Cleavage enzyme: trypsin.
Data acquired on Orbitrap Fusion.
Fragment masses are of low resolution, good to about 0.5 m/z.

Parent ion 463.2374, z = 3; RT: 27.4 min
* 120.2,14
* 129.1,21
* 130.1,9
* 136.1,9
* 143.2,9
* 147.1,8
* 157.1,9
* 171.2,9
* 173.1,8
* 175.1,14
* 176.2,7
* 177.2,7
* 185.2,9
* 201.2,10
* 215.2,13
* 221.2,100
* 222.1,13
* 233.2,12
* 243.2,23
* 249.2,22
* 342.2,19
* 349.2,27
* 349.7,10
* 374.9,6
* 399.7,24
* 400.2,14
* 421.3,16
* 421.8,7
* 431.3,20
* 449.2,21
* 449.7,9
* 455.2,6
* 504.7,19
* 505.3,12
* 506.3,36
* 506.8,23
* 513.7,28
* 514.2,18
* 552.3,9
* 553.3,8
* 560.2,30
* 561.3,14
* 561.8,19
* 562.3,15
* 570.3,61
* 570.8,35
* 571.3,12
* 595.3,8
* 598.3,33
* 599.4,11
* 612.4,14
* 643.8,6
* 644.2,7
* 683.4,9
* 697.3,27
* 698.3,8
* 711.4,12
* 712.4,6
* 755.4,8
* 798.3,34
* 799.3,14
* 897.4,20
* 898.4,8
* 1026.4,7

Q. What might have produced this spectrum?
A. TFIEVTHEANAR - near certain, 99%

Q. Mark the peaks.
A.
mz,ion
221.2,a2
570.3,y10²⁺
798.3,y7
598.3,b11-H2O²⁺
560.2,y5
513.7,y9²⁺
349.2,y6²⁺
697.3,y6
399.7,y7²⁺
249.2,b2
449.2,y8²⁺
431.3,y4
897.4,y8
342.2,y3-H2O
175.1,y1
120.2,imm F
561.3,y5 iso1
799.3,y7 iso1
898.4,y8 iso1
698.3,y6 iso1
1026.4,y9
644.2,y11²⁺